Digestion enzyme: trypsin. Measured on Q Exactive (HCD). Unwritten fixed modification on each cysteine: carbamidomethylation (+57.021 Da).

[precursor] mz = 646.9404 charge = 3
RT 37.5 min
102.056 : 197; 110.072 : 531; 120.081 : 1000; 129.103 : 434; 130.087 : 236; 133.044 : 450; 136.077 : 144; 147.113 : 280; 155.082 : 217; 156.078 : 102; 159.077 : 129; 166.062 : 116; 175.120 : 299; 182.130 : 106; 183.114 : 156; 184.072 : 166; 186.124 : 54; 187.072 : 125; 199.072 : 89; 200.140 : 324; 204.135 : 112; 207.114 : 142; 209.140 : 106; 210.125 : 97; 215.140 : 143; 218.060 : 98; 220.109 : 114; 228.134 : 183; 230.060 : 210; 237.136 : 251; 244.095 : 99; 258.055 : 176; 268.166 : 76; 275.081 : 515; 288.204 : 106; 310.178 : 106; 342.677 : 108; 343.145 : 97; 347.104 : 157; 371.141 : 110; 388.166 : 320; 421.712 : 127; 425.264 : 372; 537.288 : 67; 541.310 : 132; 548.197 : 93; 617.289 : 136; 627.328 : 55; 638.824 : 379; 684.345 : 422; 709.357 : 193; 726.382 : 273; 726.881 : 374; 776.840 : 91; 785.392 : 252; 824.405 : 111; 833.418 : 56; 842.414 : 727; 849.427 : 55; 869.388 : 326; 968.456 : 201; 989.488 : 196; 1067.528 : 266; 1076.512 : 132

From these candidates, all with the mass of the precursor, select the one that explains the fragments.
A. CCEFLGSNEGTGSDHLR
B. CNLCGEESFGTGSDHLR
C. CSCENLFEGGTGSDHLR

Candidate B: CNLCGEESFGTGSDHLR. Matched fragment ions of the b and y series: 9 for A, 14 for B and 9 for C.

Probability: 0.99
Fragment assignments: 102.056 E immonium | 110.072 H immonium | 120.081 F immonium | 133.044 a1 | 159.077 int GT | 175.120 y1 | 187.072 int GE | 200.140 int NL-CO | 218.060 int CG | 228.134 int NL | 258.055 b2-NH3 | 275.081 b2 | 288.204 y2 | 342.677 y6²⁺ | 347.104 int CGE | 371.141 b3-NH3 | 388.166 b3 | 421.712 y8²⁺ | 425.264 y3 | 548.197 b4 | 627.328 y5 | 684.345 y6 | 785.392 y7 | 824.405 y8-H2O | 842.414 y8 | 989.488 y9 | 1076.512 y10